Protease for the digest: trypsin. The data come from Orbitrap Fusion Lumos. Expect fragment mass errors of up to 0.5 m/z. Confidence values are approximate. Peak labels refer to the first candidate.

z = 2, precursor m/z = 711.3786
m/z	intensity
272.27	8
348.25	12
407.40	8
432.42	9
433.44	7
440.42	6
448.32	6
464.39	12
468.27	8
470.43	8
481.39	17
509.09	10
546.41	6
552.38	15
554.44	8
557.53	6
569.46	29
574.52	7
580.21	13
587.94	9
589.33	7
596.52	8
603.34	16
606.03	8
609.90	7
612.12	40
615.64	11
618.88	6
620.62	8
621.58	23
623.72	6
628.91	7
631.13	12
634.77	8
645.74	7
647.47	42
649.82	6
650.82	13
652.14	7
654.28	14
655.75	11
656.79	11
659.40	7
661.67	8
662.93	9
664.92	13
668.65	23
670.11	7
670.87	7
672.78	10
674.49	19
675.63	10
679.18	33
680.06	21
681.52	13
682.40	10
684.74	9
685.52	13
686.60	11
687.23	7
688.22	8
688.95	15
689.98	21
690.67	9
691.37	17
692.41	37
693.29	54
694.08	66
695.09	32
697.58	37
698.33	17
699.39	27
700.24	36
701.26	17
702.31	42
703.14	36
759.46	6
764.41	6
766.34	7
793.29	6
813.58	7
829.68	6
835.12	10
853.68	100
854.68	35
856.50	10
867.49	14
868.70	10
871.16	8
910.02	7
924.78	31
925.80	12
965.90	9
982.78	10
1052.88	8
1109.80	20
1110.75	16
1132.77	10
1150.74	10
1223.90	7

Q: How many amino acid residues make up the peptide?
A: The peptide has 14 residues.

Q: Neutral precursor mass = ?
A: From (m/z − 1.00728) × 2 we get 1420.743 Da.

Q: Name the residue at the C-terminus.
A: Arginine, symbol R.

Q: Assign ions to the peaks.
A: 853.68 = y8 | 702.31 = prec-18^2 | 612.12 = y12^2 | 854.68 = y8+i | 924.78 = y9 | 569.46 = b6 | 1109.80 = y11 | 481.39 = b5-17 | 1110.75 = y11+i | 552.38 = b6-17 | 925.80 = y9+i | 655.75 = y6 | 982.78 = b10 | 1150.74 = b12 | 1132.77 = b12-18 | 470.43 = a5 | 1052.88 = y10 | 554.44 = y5 | 272.27 = y2 | 440.42 = y4

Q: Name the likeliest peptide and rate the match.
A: AQIGQAPTTNPAPR
Estimated probability: 0.99